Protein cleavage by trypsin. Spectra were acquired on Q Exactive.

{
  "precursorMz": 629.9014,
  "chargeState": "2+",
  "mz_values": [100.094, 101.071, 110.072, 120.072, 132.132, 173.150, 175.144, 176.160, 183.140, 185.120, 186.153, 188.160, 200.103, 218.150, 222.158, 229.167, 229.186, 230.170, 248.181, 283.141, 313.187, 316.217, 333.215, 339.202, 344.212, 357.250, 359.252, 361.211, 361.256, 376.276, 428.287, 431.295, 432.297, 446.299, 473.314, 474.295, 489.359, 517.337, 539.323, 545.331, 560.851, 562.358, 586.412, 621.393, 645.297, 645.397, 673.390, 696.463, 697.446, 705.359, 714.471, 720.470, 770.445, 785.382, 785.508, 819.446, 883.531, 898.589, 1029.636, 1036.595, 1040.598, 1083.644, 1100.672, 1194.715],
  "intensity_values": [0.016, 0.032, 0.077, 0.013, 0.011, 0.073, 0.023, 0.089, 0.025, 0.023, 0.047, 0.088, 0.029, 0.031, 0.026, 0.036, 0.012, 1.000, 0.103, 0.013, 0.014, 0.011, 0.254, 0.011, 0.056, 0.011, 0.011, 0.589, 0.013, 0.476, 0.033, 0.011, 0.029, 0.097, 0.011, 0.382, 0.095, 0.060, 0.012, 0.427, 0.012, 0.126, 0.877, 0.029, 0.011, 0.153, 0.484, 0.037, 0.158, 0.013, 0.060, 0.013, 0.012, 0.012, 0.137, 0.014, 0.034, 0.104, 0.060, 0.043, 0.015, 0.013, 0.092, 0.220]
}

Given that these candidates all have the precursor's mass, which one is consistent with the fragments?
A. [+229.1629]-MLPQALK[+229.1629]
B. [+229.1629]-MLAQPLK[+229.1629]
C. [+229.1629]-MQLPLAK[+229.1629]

[+229.1629]-MLAQPLK[+229.1629], candidate B. Matching b and y ions: 8 for A, 12 for B and 4 for C.

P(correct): 99%
Identified fragments: {"Q immonium": 101.071, "int(AQ)": 200.103, "whole tag": 230.170, "int(LAQ)": 313.187, "a1": 333.215, "int(QPL)": 339.202, "y1-NH3": 359.252, "b1": 361.211, "y1": 376.276, "a2": 446.299, "b2": 474.295, "y2": 489.359, "a3": 517.337, "b3": 545.331, "y3": 586.412, "precursor-NH3²⁺": 621.393, "a4": 645.397, "b4": 673.390, "y4-H2O": 696.463, "y4-NH3": 697.446, "y4": 714.471, "b5": 770.445, "y5": 785.508, "b6": 883.531, "y6": 898.589}